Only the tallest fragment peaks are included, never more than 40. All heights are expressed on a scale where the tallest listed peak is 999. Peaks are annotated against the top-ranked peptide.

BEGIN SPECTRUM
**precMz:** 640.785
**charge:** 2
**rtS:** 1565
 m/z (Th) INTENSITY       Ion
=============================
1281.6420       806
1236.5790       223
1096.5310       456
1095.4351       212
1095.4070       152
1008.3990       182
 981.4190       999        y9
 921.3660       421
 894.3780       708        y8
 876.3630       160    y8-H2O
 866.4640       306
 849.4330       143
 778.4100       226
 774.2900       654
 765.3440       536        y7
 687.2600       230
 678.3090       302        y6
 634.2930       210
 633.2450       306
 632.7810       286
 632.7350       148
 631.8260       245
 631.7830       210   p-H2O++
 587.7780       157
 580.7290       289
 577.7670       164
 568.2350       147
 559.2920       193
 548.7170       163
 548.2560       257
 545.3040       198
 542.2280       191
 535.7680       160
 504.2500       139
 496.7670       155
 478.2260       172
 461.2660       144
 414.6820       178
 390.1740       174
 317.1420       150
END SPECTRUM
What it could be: {"N(+0.98)ALSESEGDMVK": "more likely than not, 80%"}

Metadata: The sample originates from Arabidopsis thaliana. Conditions of this sample: material: flower buds; treatment: pull-down with RFP-Trap; extract: formaldehyde cross-linked RFP-Trap immunoprecipitate. The enzyme used for digestion was trypsin. The instrument in this experiment was timsTOF Pro 2.